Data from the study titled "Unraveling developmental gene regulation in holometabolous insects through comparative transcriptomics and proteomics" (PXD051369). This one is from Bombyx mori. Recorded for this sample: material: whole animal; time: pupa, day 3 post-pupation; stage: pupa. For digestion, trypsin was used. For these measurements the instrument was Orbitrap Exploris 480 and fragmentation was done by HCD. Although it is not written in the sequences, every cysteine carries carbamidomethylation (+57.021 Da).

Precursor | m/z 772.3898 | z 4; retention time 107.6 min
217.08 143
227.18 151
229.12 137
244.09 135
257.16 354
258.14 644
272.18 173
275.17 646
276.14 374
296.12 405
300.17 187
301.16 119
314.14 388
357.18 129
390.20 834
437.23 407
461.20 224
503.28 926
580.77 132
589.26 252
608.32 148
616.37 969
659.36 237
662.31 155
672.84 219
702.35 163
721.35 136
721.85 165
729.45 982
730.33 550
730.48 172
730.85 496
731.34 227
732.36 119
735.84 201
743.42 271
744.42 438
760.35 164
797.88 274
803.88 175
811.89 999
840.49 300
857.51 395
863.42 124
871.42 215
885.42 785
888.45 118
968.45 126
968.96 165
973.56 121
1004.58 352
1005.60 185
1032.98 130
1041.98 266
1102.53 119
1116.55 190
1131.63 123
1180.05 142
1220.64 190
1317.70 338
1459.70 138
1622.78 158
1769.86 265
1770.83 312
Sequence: LWHEGHKDIVEDYFPSEFQLILDQK [secure, 99%]
Elemental formula: C144H208N34O42; Calculated monoisotopic mass: 3085.5185 Da; Precursor mass error: +3.7 ppm; Matched intensity: 78%; Backbone bonds with an ion: 18 of 24; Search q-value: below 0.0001
Peak assignments: 275.17 = y2 +QK, 390.20 = y3 +D, 503.28 = y4 +L, 616.37 = y5 +I, 729.45 = y6 +L, 857.51 = y7 +Q, 1004.58 = y8 +F, 1220.64 = y10 +SE, 1317.70 = y11 +P, 659.36 = y11++, 300.17 = b2 +LW, 437.23 = b3 +H, 760.35 = b6 +EGH, 888.45 = b7 +K, 1116.55 = b9 +DI, 608.32 = b10++ +V, 672.84 = b11++ +E, 1459.70 = b12 +D, 1622.78 = b13 +Y, 811.89 = b13++, 1769.86 = b14 +F, 885.42 = b14++, 1041.98 = b17++ +PSE, 257.16 = y2-H2O, 258.14 = y2-NH3, 840.49 = y7-NH3, 863.42 = y14-NH3++, 871.42 = b7-NH3, 721.35 = b12-H2O++, 721.85 = b12-NH3++, 968.45 = b16-H2O++, 968.96 = b16-NH3++, 1032.98 = b17-H2O++, 272.18 = a2, 732.36 = a6, 217.08 = int. SE, 227.18 = int. LI, 229.12 = int. DI, 244.09 = int. DQ, 276.14 = int. FQ, 296.12 = int. PSE-H2O, 314.14 = int. PSE, 357.18 = int. LDQ, 461.20 = int. FPSE, 589.26 = int. PSEFQ, 702.35 = int. PSEFQL